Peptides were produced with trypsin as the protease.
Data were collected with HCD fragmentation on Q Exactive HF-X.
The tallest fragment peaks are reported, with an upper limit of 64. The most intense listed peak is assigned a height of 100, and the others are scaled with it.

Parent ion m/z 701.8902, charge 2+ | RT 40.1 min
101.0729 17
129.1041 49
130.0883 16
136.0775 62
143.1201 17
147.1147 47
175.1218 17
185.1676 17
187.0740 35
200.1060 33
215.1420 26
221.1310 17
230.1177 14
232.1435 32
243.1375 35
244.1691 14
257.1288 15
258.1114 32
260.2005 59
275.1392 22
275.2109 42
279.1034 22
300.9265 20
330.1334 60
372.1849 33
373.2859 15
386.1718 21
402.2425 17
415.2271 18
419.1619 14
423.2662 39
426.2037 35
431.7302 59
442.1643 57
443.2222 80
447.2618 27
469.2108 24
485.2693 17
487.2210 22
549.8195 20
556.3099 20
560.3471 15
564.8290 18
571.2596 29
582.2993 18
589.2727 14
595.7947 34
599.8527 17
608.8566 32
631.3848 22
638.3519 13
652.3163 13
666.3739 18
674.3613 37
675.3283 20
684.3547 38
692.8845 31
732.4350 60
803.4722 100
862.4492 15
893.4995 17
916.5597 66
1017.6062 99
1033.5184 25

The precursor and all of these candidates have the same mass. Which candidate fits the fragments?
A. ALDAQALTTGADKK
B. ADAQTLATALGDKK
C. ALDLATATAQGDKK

Answer B: ADAQTLATALGDKK. b and y ions matched to peaks: 3 for A, 16 for B and 4 for C.

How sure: 0.99
Matched peaks: imm(Q) 101.0729, y1-H2O 129.1041, y1-NH3 130.0883, y1 147.1147, b2 187.0740, a3 230.1177, b3 258.1114, y2 275.2109, b4 386.1718, y8(2+) 402.2425, y4 447.2618, b5-H2O 469.2108, b5 487.2210, y5 560.3471, y11-NH3(2+) 564.8290, b6-H2O 582.2993, y12-H2O(2+) 599.8527, y12(2+) 608.8566, y6 631.3848, y13(2+) 666.3739, parent-H2O(2+) 692.8845, y7 732.4350, y8 803.4722, y9 916.5597, y10 1017.6062